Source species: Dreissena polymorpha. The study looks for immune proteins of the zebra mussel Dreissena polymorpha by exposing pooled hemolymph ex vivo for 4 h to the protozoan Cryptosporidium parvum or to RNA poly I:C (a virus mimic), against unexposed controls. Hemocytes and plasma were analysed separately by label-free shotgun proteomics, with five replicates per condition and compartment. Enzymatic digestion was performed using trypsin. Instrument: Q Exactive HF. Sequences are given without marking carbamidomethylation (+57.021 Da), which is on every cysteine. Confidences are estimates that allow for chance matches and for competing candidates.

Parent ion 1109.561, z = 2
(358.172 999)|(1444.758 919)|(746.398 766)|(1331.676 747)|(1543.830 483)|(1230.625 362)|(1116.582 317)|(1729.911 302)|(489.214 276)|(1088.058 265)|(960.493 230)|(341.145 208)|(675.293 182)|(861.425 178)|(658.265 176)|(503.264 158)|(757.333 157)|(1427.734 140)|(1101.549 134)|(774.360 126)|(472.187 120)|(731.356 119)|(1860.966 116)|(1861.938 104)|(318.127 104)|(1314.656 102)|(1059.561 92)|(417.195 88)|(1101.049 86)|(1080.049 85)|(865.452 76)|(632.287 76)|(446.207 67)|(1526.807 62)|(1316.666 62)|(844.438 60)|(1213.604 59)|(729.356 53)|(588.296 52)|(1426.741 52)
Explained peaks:
- y4, 503.264
- y6 +SR, 746.398
- y7 +D, 861.425
- y8 +V, 960.493
- y9 +V, 1059.561
- y10 +G, 1116.582
- y11 +N, 1230.625
- y12 +T, 1331.676
- y13 +L, 1444.758
- y14 +V, 1543.830
- y15 +W, 1729.911
- y15^2, 865.452
- b3 +DAK[Carbamyl], 358.172
- b4 +M, 489.214
- b5 +W, 675.293
- b6 +V, 774.360
- y11-NH3, 1213.604
- y12-NH3, 1314.656
- y13-H2O, 1426.741
- y13-NH3, 1427.734
- y14-NH3, 1526.807
- b3-NH3, 341.145
- b4-NH3, 472.187
- b5-NH3, 658.265
- b6-NH3, 757.333
- p-NH3^2, 1101.049
- internal MW, 318.127
- internal MWV, 417.195
- internal K[Carbamyl]MWV, 588.296
- p-NH3^2 iso1, 1101.549
Likeliest peptide: DAK[Carbamyl]MWVLTNGVVDSRPCVK
Reliability: 0.80
Alternatives: [Carbamyl]-DAKMWVLTNGVVDSRPCVK (confidence 0.10)
Positional isomers that this scan does not fully resolve.
Measured neutral mass: 2217.107 Da